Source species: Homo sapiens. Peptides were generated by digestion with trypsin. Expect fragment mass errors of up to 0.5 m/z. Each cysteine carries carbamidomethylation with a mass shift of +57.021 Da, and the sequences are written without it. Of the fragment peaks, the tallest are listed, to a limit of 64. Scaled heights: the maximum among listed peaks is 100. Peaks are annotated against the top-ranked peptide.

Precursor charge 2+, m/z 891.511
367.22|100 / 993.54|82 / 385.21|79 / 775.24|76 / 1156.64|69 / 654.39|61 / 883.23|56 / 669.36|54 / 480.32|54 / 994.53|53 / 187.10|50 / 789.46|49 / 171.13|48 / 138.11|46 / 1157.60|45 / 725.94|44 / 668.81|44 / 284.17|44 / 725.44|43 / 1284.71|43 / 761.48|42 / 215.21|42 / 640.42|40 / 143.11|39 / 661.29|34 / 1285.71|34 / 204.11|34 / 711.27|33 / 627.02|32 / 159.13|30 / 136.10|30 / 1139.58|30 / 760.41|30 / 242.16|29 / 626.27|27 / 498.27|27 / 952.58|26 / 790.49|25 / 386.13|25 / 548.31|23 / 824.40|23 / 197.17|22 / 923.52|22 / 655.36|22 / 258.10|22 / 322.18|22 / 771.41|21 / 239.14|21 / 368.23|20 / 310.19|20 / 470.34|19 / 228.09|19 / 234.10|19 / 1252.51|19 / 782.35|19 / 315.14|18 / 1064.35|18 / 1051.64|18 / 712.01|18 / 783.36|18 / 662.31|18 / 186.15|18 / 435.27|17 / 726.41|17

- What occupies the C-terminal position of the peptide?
  N (asparagine).

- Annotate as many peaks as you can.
  136.10 → Y immonium
143.11 → a2+
171.13 → b2+
234.10 → y2+
284.17 → b3+
367.22 → b4-H2O+
368.23 → b4-H2O+ M+1
385.21 → b4+
386.13 → b4+ M+1
470.34 → a5+
480.32 → b5-H2O+
498.27 → b5+
654.39 → y6+
655.36 → y6+ M+1
761.48 → a7+
771.41 → b7-H2O+
783.36 → y7+
789.46 → b7+
790.49 → b7+ M+1
993.54 → y9+
994.53 → y9+ M+1
1139.58 → y10-NH3+
1156.64 → y10+
1157.60 → y10+ M+1
1284.71 → y11+
1285.71 → y11+ M+1

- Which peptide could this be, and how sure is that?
  GILTLKYPIEHGIITN (prob. 99%)

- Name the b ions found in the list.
  b2, b3, b4, b5 and b7.

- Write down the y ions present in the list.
  y2, y6, y7, y9, y10 and y11.